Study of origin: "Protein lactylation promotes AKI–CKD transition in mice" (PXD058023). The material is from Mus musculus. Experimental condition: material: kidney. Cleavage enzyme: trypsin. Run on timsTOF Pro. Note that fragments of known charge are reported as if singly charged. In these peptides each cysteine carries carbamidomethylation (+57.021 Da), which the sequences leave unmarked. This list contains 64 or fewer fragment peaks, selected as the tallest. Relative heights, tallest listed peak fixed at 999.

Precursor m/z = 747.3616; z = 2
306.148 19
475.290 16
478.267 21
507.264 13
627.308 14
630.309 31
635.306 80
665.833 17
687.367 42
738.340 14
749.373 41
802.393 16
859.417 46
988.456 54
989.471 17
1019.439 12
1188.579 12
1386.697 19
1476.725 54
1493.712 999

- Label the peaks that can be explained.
    475.290 y4
  687.367 y6 +PD
  802.393 y7 +D
  859.417 y8 +G
  988.456 y9 +E
  1188.579 y10 +K[Lactyl]
  630.309 y11²⁺ +A
  665.833 y12²⁺ +A
  306.148 b3 +YAA
  635.306 b5 +K[Lactyl]E
  1019.439 b9
  1493.712 p

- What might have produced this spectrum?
  - YAAK[Lactyl]EGDPDQLSK (prob. 90%)

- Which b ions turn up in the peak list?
  b3, b5 and b9.